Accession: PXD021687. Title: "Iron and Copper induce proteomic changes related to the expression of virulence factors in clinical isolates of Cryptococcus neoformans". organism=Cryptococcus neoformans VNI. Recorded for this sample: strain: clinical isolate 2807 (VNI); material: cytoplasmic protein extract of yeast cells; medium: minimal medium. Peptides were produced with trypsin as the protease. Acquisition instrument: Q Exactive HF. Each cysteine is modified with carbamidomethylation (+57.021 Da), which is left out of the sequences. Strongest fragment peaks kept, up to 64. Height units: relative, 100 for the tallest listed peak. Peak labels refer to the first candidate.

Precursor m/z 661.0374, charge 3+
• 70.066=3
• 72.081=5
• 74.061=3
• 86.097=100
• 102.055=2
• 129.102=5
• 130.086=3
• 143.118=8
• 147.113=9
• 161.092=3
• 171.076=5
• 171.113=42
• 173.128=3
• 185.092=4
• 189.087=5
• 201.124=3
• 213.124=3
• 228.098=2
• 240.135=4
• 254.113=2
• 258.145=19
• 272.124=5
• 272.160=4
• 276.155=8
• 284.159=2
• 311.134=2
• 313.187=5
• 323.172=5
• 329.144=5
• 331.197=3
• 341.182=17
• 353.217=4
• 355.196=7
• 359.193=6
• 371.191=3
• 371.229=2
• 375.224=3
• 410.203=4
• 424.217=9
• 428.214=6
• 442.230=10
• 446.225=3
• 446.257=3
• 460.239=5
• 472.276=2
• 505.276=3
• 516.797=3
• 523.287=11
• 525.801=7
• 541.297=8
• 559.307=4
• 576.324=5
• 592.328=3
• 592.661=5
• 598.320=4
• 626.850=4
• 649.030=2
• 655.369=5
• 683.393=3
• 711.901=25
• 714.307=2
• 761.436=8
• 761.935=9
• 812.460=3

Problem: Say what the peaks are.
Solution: imm(P) 70.066; imm(V) 72.081; y1++ 74.061; imm(L/I) 86.097; imm(E) 102.055; y1-H2O 129.102; y1-NH3 130.086; a2 143.118; y1 147.113; int(ST-CO) 161.092; int(ST-H2O) 171.076; b2 171.113; int(TV-CO) 173.128; int(ST) 189.087; int(TV) 201.124; b3-H2O 240.135; b3 258.145; int(GIT) 272.160; y2 276.155; a4 331.197; b4-H2O 341.182; b4 359.193; y7-H2O++ 371.229; y3 375.224; b5-H2O 442.230; y4 446.257; b5 460.239; y10-H2O++ 516.797; y10++ 525.801; b6-H2O 541.297; b6 559.307; y11++ 576.324; b7-H2O 598.320; y12++ 626.850; y13++ 683.393; y14++ 711.901; y15++ 761.436; y15++ iso1 761.935

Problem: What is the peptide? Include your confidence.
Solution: LGSTTVGITTPHGTVLAVEK
ID confidence: confident
Close rivals: -

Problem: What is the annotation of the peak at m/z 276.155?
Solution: m/z 276.155 is y2: the last 2 residues (EK), charge 1+.

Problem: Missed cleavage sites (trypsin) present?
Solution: Zero.

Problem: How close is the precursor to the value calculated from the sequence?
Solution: The m/z should be 661.0370 in theory, so the error is +0.6 ppm.

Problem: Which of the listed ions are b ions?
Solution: b2, b3, b4, b5 and b6.